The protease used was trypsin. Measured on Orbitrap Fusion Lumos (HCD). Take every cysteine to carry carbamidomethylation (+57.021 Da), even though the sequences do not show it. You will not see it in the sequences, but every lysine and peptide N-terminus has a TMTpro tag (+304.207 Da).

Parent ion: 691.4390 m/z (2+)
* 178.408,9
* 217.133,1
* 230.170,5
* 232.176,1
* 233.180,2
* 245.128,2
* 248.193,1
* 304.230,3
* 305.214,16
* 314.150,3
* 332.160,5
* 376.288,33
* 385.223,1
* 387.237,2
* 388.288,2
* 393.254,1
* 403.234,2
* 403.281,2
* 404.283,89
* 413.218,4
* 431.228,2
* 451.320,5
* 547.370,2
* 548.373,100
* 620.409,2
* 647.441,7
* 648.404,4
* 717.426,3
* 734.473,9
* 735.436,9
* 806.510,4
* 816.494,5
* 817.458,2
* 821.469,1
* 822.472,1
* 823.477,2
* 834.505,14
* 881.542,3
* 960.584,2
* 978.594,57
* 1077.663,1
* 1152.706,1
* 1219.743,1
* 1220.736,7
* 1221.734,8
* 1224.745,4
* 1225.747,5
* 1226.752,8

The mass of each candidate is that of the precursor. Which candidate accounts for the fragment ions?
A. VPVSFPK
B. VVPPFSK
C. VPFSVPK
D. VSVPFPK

(C)
Count of matched b and y ions: 6 for A, 3 for B, 10 for C and 5 for D.

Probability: 0.99
Labelled peaks:
548.373: y2
404.283: b1
978.594: y6
376.288: a1
305.214: tag ion
834.505: b5
735.436: b4
734.473: y4
647.441: y3
816.494: b5-H2O
332.160: int(PFS)
451.320: y1
648.404: b3
806.510: a5
314.150: int(PFS-H2O)
881.542: y5
717.426: b4-H2O
960.584: y6-H2O
245.128: int(PF)
431.228: int(PFSV)
620.409: a3
217.133: int(PF-CO)